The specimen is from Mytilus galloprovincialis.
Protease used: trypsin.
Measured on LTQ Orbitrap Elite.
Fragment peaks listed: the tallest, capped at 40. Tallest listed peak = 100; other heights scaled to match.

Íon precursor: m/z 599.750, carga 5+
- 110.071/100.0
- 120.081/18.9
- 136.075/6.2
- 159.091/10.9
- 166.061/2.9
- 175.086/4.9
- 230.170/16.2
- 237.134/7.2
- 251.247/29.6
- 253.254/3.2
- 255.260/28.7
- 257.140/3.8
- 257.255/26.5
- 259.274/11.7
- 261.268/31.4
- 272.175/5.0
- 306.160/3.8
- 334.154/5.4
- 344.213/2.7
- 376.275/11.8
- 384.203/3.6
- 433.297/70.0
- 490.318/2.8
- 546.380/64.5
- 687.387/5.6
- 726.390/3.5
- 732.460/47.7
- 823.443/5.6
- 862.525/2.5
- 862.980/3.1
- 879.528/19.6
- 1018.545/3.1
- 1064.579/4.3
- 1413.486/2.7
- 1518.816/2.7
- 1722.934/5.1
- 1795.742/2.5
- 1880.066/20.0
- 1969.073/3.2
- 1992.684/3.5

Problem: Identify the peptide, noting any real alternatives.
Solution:
#1 (+229.16)-NK(+229.16)DSDK(+229.16)LLYDVHFWIGK(+229.16) 0.99

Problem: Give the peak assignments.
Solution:
imm H: 110.07
imm F: 120.08
imm Y: 136.08
imm W: 159.09
whole tag: 230.17
internal VH: 237.13
internal FW-28: 306.16
internal FW: 334.15
b1: 344.21
y1: 376.28
internal VHF: 384.20
y2: 433.30
y3: 546.38
y4: 732.46
y5: 879.53
b10: 1880.07

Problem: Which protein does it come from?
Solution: Actin-modulator (MGAL_10B092197A, A0A8B6E885), residues 83 to 99.

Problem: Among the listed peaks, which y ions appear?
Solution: y1, y2, y3, y4 and y5.